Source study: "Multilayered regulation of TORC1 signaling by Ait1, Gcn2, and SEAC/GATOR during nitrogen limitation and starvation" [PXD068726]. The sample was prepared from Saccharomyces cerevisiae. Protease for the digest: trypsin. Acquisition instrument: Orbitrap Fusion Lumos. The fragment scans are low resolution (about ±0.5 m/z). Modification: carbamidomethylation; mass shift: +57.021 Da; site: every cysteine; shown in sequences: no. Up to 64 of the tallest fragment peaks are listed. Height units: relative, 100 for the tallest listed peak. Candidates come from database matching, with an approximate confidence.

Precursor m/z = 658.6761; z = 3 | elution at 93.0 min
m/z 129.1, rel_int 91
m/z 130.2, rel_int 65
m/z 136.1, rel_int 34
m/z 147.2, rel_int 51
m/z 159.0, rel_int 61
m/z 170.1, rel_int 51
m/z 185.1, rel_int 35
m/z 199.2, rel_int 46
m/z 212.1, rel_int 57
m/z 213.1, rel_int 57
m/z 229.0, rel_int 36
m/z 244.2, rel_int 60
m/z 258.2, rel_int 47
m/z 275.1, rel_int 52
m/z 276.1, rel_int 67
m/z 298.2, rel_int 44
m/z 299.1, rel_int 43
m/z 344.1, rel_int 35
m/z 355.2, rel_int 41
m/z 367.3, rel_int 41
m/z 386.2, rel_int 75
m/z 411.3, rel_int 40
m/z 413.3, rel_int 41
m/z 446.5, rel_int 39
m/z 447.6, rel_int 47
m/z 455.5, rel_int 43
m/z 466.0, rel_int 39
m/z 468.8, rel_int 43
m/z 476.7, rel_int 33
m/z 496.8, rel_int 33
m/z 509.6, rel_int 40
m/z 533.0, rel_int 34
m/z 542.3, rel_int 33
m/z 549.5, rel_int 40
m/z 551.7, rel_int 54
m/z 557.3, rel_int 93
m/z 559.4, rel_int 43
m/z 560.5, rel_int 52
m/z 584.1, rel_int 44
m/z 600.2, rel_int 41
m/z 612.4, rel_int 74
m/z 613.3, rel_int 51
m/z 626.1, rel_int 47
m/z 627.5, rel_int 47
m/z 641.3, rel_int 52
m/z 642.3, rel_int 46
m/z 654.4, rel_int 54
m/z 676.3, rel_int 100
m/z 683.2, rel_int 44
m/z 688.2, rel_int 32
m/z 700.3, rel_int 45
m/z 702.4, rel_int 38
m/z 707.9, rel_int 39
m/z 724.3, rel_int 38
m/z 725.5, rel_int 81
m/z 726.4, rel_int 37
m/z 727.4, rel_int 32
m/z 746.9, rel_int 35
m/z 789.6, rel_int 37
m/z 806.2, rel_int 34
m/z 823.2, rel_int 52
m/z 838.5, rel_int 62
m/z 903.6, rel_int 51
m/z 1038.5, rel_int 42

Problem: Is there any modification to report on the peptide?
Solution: Yep: phosphorylation on S13.

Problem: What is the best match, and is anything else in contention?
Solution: KSGLPEPNSQIVS(+79.97)PELAK
Chance of being right: 0.99
Next best: -

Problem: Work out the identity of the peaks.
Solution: 147.2 is y1, 557.3 is y5, 724.3 is y6, 533.0 is y9++, 386.2 is b4, 612.4 is b6, 355.2 is b7++, 1038.5 is b10, 129.1 is y1-H2O, 838.5 is y8-H3PO4